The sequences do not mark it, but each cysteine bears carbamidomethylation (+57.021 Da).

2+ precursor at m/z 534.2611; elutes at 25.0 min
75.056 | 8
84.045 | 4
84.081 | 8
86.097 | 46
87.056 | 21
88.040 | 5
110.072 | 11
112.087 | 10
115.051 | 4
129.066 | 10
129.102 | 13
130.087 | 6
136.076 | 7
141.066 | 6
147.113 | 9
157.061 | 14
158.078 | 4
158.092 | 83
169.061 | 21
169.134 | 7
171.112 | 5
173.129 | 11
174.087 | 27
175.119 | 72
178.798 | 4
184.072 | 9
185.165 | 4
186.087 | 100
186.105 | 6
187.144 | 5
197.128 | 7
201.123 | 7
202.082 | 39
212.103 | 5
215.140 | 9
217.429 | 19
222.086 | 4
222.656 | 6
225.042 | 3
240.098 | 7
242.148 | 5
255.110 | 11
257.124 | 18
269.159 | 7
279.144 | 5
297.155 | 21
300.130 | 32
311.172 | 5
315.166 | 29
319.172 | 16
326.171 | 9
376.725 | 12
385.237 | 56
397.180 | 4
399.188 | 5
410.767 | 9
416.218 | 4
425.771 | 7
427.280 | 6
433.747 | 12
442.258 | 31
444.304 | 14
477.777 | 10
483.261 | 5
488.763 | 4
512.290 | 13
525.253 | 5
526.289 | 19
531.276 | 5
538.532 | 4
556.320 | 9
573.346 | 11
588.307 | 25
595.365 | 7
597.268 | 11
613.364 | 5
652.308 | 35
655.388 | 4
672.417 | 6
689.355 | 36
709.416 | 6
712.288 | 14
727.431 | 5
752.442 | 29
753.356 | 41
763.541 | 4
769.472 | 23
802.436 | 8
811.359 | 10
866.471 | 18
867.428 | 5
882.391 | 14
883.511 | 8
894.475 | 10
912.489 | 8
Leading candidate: NSLTGSSVM[Oxidation]R [90%]
Modifications: oxidation on M9 | Chemical formula: C41H74N14O17S | Calculated mass: 1066.5077 Da | Bond coverage: 4 of 9 | Protein match: Unconventional myosin-VIIb (Myo7b, Q99MZ6) | Residues: 1033-1042 | Neutral mass: 1066.508 Da
Explained peaks:
86.097 L/I immonium
87.056 a1
112.087 R-NH3 immonium
158.092 y1-NH3
174.087 a2
175.119 y1
184.072 b2-H2O
202.082 b2
297.155 b3-H2O
315.166 b3
399.188 b4-NH3
416.218 b4
525.253 prec-H2O++
588.307 y6-CH4SO
652.308 y6
689.355 y7-CH4SO
753.356 y7
Looks chimeric with: GQAVDYDGSR (2+), giving b2 186.087, b3 257.124, y3 319.172, y6 712.288, y7 811.359, y8 882.391

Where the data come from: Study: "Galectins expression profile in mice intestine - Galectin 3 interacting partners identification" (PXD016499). Species: Mus musculus. Recorded for this sample: strain: C57BL/6; material: jejunum enterocytes. Digest: trypsin. Precursors were fragmented using HCD.